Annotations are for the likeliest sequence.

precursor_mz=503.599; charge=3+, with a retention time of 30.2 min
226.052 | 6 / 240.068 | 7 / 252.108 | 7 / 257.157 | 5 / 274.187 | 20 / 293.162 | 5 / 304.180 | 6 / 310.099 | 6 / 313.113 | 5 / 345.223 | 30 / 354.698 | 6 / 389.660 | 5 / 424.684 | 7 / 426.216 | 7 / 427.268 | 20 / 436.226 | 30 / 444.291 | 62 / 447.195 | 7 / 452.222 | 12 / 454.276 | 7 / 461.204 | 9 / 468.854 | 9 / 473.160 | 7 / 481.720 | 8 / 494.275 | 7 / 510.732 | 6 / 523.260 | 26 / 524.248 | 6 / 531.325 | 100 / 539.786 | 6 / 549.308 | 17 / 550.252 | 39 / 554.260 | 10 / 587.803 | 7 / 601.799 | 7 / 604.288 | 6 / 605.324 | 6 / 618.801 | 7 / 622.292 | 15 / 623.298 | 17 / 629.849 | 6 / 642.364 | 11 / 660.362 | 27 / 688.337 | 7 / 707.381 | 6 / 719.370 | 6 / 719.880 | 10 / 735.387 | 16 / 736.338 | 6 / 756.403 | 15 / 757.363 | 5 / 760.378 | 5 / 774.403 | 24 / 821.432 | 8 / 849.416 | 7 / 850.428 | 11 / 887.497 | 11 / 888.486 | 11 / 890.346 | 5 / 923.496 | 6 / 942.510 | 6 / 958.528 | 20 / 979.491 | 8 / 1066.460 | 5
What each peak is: y5 = 531.325, y4 = 444.291, y3 = 345.223, internal-LNHA = 436.226, y6 = 660.362, y7 = 774.403, y9 = 958.528, y2 = 274.187, y4-NH3 = 427.268, b7 = 735.387, b6 = 622.292, y7-H2O = 756.403, y6-H2O = 642.364, y8 = 887.497, internal-NH = 252.108, b8 = 849.416, a7 = 707.381, y10-NH3 2+ = 539.786, y13 2+ = 719.370, b10-H2O 2+ = 524.248, b6-H2O = 604.288, y11 2+ = 605.324, y2-NH3 = 257.157
Proposed sequence: ADLNHALNESVAVR, very high, 99%
Modified residues: none; Molecular formula: C63H105N21O22; Calculated mass: 1507.7743 Da; Share of listed intensity explained: 56%; Bonds covered: 10 of 13; From protein: TonB-dependent receptor (CCNA_00028, A0A0H3C5S7); Location: 206-219; Protein's organism: Caulobacter vibrioides

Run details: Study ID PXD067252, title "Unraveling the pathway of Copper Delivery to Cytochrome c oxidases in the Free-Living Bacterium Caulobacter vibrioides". The sample under study is from Caulobacter vibrioides NA1000. Experimental condition: strain: NA1000; material: whole cells. Digestion: trypsin. Measurements were performed with timsTOF Pro as the instrument.